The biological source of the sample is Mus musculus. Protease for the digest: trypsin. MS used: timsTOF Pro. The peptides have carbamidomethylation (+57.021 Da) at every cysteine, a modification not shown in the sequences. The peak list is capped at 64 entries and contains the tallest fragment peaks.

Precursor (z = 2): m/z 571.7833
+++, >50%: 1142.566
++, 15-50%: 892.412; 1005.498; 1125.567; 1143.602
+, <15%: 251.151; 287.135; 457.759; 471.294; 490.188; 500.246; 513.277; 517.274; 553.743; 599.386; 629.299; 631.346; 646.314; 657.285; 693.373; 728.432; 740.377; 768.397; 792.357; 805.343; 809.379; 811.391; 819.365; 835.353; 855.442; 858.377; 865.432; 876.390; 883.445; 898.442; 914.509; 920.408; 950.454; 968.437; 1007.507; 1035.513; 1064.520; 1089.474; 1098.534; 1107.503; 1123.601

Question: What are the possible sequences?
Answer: HLT(-h2o)YENVER
ID confidence: probable

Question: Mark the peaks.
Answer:
ion	m/z
y7	892.41
y8	1005.50
y6	809.38
b2	251.15
y5	646.31
y6-NH3	792.36
y4	517.27
b8	968.44
y4-NH3	500.25
y2-NH3	287.14

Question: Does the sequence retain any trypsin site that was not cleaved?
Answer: None.

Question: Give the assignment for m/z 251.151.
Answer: m/z 251.151 is b2: the first 2 residues (HL), charge 1+.

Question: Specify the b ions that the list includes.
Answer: b2 and b8.